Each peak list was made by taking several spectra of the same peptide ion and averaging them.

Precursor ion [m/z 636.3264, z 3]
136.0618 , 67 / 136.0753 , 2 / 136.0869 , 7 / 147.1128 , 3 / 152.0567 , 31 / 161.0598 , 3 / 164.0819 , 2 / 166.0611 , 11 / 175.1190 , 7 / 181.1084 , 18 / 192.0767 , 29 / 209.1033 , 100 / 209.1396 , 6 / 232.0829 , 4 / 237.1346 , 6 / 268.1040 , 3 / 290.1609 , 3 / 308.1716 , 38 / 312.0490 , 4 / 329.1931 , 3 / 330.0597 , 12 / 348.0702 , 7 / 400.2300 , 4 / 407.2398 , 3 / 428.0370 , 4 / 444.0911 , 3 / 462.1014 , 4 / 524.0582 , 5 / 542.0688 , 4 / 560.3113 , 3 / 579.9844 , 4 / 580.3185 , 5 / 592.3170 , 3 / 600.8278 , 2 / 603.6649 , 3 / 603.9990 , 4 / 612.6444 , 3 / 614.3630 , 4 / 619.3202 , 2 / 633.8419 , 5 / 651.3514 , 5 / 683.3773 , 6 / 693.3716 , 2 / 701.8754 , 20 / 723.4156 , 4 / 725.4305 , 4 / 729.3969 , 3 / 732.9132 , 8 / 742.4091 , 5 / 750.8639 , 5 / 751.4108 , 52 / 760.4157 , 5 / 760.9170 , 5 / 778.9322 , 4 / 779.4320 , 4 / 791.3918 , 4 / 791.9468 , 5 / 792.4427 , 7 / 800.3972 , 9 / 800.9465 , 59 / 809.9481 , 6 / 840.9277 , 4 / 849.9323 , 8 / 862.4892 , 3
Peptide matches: {"HAHVVT(ph)TTTHKTLAGPR": "doubtful, 30%", "HAHVVTTT(ph)THKTLAGPR": "doubtful, 20%", "HAHVVTT(ph)TTHKTLAGPR": "doubtful, 20%", "HAHVVTTTT(ph)HKTLAGPR": "doubtful, 15%"}
Protein match: Serine hydroxymethyltransferase (glyA, P0A825)
Peaks accounted for for the first candidate: 175.12 -> y1 | 329.19 -> y3 | 400.23 -> y4 | 614.36 -> y6 | 849.93 -> y15 2+ | 209.10 -> b2 | 725.43 -> y7-NH3 | 862.49 -> y8-NH3 | 800.95 -> y15-H3PO4 2+ | 840.93 -> y15-H2O 2+ | 181.11 -> a2 | 603.66 -> prec-H3PO4 3+ | 308.17 -> int AHV | 407.24 -> int AHVV | 604.00 -> prec-H3PO4 3+ isotope

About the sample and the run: The origin of the sample is Escherichia coli. Dissociation method: HCD.